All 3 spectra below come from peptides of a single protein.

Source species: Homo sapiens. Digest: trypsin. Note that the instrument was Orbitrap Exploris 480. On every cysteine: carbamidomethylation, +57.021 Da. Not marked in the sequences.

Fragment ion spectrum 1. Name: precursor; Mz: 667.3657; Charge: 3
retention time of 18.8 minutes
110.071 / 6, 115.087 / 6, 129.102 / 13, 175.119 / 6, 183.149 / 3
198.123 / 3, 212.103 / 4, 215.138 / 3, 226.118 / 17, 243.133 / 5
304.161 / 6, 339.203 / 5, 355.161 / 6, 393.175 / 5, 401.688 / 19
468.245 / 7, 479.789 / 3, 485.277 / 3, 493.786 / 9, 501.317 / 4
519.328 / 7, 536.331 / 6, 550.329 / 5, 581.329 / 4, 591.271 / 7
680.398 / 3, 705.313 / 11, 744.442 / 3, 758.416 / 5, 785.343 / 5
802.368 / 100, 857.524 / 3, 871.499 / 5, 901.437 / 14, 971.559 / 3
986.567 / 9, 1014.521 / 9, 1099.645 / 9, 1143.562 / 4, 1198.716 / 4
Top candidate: KYKVPQLEIVPNSAEER, 99%
Peak assignments:
110.071 / 6 = none, 115.087 / 6 = none, 129.102 / 13 = none, 175.119 / 6 = y1, 183.149 / 3 = none
198.123 / 3 = internal-PQ-CO, 212.103 / 4 = internal-PN, 215.138 / 3 = internal-LE-CO, 226.118 / 17 = internal-PQ, 243.133 / 5 = internal-LE
304.161 / 6 = y2, 339.203 / 5 = internal-PQL, 355.161 / 6 = none, 393.175 / 5 = y7-NH3^2, 401.688 / 19 = y7^2
468.245 / 7 = internal-PQLE, 479.789 / 3 = none, 485.277 / 3 = b8-NH3^2, 493.786 / 9 = b8^2, 501.317 / 4 = b4-H2O
519.328 / 7 = b4, 536.331 / 6 = none, 550.329 / 5 = b9^2, 581.329 / 4 = internal-PQLEI, 591.271 / 7 = y5
680.398 / 3 = internal-PQLEIV, 705.313 / 11 = y6, 744.442 / 3 = b6, 758.416 / 5 = none, 785.343 / 5 = y7-NH3
802.368 / 100 = y7, 857.524 / 3 = b7, 871.499 / 5 = none, 901.437 / 14 = y8, 971.559 / 3 = none
986.567 / 9 = b8, 1014.521 / 9 = y9, 1099.645 / 9 = b9, 1143.562 / 4 = y10, 1198.716 / 4 = b10

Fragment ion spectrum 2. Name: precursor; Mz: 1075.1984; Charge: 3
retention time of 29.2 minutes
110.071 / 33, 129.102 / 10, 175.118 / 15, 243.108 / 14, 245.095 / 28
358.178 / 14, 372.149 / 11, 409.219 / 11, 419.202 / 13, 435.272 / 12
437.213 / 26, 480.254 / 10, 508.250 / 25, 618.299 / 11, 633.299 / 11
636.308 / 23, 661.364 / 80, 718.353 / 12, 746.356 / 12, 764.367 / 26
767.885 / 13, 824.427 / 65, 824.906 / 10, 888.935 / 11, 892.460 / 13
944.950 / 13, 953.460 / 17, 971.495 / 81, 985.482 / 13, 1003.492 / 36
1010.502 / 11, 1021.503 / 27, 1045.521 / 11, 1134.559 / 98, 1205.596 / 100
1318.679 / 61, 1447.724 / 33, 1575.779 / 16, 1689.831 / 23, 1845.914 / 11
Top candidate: EGIHAQQKEPM[Oxidation]IGVNQELAYFYPELFR, 99%
Peak assignments:
110.071 / 33 = H immonium, 129.102 / 10 = none, 175.118 / 15 = y1, 243.108 / 14 = internal-NQ, 245.095 / 28 = internal-PM[Oxidation]
358.178 / 14 = internal-PM[Oxidation]I, 372.149 / 11 = internal-NQE, 409.219 / 11 = a4, 419.202 / 13 = b4-H2O, 435.272 / 12 = y3
437.213 / 26 = b4, 480.254 / 10 = a5, 508.250 / 25 = b5, 618.299 / 11 = b6-H2O, 633.299 / 11 = b11^2
636.308 / 23 = b6, 661.364 / 80 = y5, 718.353 / 12 = b13^2, 746.356 / 12 = b7-H2O, 764.367 / 26 = b7
767.885 / 13 = b14^2, 824.427 / 65 = y6, 824.906 / 10 = b15^2, 888.935 / 11 = b16^2, 892.460 / 13 = b8
944.950 / 13 = b17-NH3^2, 953.460 / 17 = b17^2, 971.495 / 81 = y7, 985.482 / 13 = none, 1003.492 / 36 = b9-H2O
1010.502 / 11 = none, 1021.503 / 27 = b9, 1045.521 / 11 = b19^2, 1134.559 / 98 = y8, 1205.596 / 100 = y9
1318.679 / 61 = y10, 1447.724 / 33 = y11, 1575.779 / 16 = y12, 1689.831 / 23 = y13, 1845.914 / 11 = y15

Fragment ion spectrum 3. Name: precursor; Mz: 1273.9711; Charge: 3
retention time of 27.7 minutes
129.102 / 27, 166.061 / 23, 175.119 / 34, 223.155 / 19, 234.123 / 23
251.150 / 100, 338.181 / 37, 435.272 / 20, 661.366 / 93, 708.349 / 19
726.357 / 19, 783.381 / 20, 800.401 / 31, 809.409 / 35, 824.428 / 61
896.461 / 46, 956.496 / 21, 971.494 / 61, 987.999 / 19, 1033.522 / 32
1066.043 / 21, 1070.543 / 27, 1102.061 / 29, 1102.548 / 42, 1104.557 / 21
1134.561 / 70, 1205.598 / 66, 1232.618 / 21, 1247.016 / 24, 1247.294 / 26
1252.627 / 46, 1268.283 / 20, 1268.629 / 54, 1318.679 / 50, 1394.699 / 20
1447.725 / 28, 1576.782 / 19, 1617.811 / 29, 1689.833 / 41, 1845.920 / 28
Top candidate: LHSMKEGIHAQQKEPM[Oxidation]IGVNQELAYFYPELFR, 99%
Peak assignments:
129.102 / 27 = none, 166.061 / 23 = none, 175.119 / 34 = y1, 223.155 / 19 = a2, 234.123 / 23 = none
251.150 / 100 = b2, 338.181 / 37 = b3, 435.272 / 20 = y3, 661.366 / 93 = y5, 708.349 / 19 = b6-H2O
726.357 / 19 = b6, 783.381 / 20 = b7, 800.401 / 31 = b14-H2O^2, 809.409 / 35 = b14^2, 824.428 / 61 = y6
896.461 / 46 = b8, 956.496 / 21 = none, 971.494 / 61 = y7, 987.999 / 19 = b17^2, 1033.522 / 32 = b9
1066.043 / 21 = b19^2, 1070.543 / 27 = none, 1102.061 / 29 = none, 1102.548 / 42 = none, 1104.557 / 21 = b10
1134.561 / 70 = y8, 1205.598 / 66 = y9, 1232.618 / 21 = b11, 1247.016 / 24 = none, 1247.294 / 26 = none
1252.627 / 46 = none, 1268.283 / 20 = parent-NH3^3, 1268.629 / 54 = none, 1318.679 / 50 = y10, 1394.699 / 20 = none
1447.725 / 28 = y11, 1576.782 / 19 = none, 1617.811 / 29 = b14, 1689.833 / 41 = y13, 1845.920 / 28 = y15

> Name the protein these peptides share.
Alpha-S1-casein (CSN1S1, P02662, Bos taurus).

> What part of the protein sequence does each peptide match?
KYKVPQLEIVPNSAEER (118-134), LHSMKEGIHAQQKEPMIGVNQELAYFYPELFR (135-166), EGIHAQQKEPMIGVNQELAYFYPELFR (140-166).

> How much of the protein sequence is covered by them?
The protein has 214 residues and they cover 49 of them (23%).